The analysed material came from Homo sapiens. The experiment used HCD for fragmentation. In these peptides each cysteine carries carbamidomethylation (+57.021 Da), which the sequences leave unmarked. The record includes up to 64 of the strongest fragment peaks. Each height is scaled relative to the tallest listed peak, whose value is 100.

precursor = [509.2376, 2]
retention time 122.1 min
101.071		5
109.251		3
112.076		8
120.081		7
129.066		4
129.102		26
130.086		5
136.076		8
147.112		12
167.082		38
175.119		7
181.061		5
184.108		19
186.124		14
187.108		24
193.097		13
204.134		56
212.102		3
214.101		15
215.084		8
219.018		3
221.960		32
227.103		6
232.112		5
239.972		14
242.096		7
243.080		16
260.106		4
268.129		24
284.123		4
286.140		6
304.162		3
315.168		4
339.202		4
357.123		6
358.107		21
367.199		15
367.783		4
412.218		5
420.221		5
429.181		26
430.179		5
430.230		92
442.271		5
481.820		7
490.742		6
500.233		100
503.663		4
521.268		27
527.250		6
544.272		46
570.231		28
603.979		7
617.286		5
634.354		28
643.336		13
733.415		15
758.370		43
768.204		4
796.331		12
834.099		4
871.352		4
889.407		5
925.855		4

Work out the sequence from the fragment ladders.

The precursor m/z of 509.2376 at charge 2+ translates to a neutral mass of 1016.461 Da.

The y-ion series, read from the C-terminus, with a start of 19.018 (water plus a proton):
y1 147.112: +128.094 = K
y2 204.134: +57.022 = G
y4 430.230: +226.096 = perhaps E + P (order unknown)
y5 544.272: +114.042 = N
y6 643.336: +99.064 = V
y7 758.370: +115.034 = D
y8 889.407: +131.037 = M
From the last y ion to the whole peptide (MH+): 128.06 = Q

In the b series, reading runs from the N-terminus and begins at a proton (1.007):
b2 260.106: +259.099 = perhaps C(+57.02) + V, or M + Q (order unknown)
b(n) 871.352: +611.246 = residues left unassigned
Last b ion to MH+ minus water: 128.11 = K

That gives QMDVN{226.096}GK; these steps do not settle the rest.

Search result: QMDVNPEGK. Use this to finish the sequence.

Gap 226.096 -> PE (226.095)
The whole peptide comes to 1016.460 Da, against 1016.461 measured.

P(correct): 0.99
Annotated peaks: 101.07: a(1), 129.10: y(1)-H2O, 130.09: y(1)-NH3, 147.11: y(1), 184.11: int NP-CO, 186.12: y(2)-H2O, 187.11: y(2)-NH3, 204.13: y(2), 212.10: int NP, 227.10: int PE, 232.11: a(2), 242.10: b(2)-H2O, 243.08: b(2)-NH3, 260.11: b(2), 284.12: int PEG, 315.17: y(3)-H2O, 357.12: b(3)-H2O, 358.11: b(3)-NH3, 412.22: y(4)-H2O, 430.23: y(4), 500.23: precursor-H2O++, 527.25: y(5)-NH3, 544.27: y(5), 570.23: b(5)-H2O, 643.34: y(6), 758.37: y(7), 796.33: b(7)-H2O, 871.35: b(8), 889.41: y(8)